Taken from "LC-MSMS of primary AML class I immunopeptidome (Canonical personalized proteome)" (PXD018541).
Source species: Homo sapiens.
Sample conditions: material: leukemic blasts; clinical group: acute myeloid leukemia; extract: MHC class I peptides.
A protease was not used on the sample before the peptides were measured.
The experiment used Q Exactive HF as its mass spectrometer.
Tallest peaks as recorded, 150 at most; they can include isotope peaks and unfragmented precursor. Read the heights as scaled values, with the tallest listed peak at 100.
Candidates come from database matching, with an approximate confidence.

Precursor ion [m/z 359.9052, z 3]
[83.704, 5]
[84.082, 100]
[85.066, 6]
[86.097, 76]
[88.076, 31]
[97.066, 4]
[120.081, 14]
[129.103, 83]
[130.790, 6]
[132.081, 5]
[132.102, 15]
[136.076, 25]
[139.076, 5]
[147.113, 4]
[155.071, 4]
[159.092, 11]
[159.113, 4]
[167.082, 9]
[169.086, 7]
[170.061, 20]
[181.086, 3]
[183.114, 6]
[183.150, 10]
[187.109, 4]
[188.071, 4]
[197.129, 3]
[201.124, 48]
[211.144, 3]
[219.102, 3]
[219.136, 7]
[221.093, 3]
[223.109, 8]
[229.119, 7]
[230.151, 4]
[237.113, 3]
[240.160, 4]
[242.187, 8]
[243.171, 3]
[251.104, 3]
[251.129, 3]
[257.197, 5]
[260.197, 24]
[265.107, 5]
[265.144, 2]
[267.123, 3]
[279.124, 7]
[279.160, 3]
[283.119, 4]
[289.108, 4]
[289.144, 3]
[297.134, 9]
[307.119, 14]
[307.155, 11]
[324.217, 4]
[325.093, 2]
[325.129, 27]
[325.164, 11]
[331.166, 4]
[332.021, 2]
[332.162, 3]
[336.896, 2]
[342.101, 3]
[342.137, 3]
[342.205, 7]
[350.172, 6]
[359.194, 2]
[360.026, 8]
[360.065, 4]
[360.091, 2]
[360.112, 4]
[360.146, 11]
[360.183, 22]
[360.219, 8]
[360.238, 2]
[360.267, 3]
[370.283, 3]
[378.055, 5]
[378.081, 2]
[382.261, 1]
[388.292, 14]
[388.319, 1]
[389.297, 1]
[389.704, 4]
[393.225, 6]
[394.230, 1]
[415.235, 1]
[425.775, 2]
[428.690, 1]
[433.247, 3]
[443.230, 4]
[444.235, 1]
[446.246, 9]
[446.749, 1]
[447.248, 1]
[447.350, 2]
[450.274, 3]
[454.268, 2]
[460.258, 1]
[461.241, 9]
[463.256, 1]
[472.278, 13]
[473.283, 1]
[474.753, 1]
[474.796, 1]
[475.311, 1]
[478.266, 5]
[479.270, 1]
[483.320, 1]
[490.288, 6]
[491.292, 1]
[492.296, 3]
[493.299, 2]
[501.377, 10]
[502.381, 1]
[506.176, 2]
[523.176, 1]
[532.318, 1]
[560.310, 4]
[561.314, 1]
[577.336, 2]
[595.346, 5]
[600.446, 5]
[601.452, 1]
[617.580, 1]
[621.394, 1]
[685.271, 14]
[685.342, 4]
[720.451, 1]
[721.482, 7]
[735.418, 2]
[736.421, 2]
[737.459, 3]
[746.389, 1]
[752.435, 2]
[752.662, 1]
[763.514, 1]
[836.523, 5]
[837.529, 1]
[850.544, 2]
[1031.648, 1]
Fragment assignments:
| m/z | ion |
|---|---|
| 132.102 | y1 +L |
| 260.197 | y2 +K |
| 388.292 | y3 +K |
| 501.377 | y4 +I |
| 600.446 | y5 +V |
| 763.514 | y6 +Y |
| 382.261 | y6^2+ |
| 850.544 | y7 +S |
| 425.775 | y7^2+ |
| 475.311 | y8^2+ +V |
| 478.266 | b4 |
| 577.336 | b5 +V |
| 242.187 | y2-18 |
| 243.171 | y2-17 |
| 370.283 | y3-18 |
| 211.144 | b2-17 |
| 460.258 | b4-18 |
| 461.241 | b4-17 |
| 560.310 | b5-17 |
| 450.274 | a4 |
| 332.162 | internal-VSY-18 |
| 350.172 | internal-VSY |
| 463.256 | internal-SYVI |
| 84.082 | imm(K-17) |
| 86.097 | imm(L/I) |
| 136.076 | imm(Y) |
| 389.297 | y3 iso1 |
| 479.270 | b4 iso1 |
| 502.381 | y4 iso1 |
| 561.314 | b5-17 iso1 |
| 601.452 | y5 iso1 |
Possible sequences:
1. KVSYVIKKL | near certain
Share of listed intensity explained: 33%
Bonds covered: 8 of 8
Protein match: Metastasis-associated in colon cancer protein 1 (MACC1, Q6ZN28)
Location: 692-700
Protein's organism: Homo sapiens
Neutral mass: 1076.694 Da
Order taken from the database: none